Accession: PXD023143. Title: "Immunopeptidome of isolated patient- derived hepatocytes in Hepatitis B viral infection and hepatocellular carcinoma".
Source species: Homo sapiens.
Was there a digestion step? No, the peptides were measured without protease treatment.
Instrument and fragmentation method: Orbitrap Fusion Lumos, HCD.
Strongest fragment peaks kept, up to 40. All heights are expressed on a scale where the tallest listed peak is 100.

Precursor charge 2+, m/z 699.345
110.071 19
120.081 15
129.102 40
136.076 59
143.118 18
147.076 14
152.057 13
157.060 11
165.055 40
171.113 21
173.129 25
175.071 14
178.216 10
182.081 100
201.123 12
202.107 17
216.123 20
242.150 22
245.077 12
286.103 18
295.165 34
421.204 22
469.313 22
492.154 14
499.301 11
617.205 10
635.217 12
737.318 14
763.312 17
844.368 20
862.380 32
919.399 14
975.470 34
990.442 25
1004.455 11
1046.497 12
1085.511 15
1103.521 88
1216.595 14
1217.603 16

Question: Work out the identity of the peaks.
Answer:
y1 182.081
y2 295.165
b2 175.071
b6 635.217
b7 763.312
b8 862.380
b9 975.470
b10 1046.497
b11 1103.521
b12 1216.595
b2-H2O 157.060
b3-H2O 286.103
b6-H2O 617.205
b8-H2O 844.368
b11-H2O 1085.511
a2 147.076
GL-CO internal 143.118
GL internal 171.113
IAG internal 242.150
ED internal 245.077
Y immonium 136.076
b12 isotope 1217.603

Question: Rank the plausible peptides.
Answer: SSEDSEKVIAGLY - confident

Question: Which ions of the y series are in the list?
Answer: y1 and y2.